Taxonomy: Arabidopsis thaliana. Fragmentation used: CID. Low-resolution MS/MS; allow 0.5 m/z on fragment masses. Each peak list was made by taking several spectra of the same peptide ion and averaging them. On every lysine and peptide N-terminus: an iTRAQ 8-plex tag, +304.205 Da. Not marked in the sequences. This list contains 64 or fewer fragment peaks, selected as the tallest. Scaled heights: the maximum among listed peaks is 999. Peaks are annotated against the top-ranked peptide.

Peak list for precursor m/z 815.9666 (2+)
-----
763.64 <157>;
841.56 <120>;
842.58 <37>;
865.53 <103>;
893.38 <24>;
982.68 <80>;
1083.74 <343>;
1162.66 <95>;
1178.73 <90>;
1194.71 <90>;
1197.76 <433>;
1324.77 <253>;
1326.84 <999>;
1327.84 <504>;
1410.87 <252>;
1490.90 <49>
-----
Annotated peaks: 841.56 y4 | 1197.76 y7 | 1162.66 b7-H2O | 842.58 y4 isotope
First choice: EDLQNYIK
Confidence in the match: probable
Share of listed intensity explained: 19% | Backbone bonds with an ion: 2 of 7 | Source protein: Probable mitochondrial-processing peptidase subunit beta, mitochondrial (MPPbeta, Q42290) | Order not fixed by the main ion series: D2-Q4, N5-K8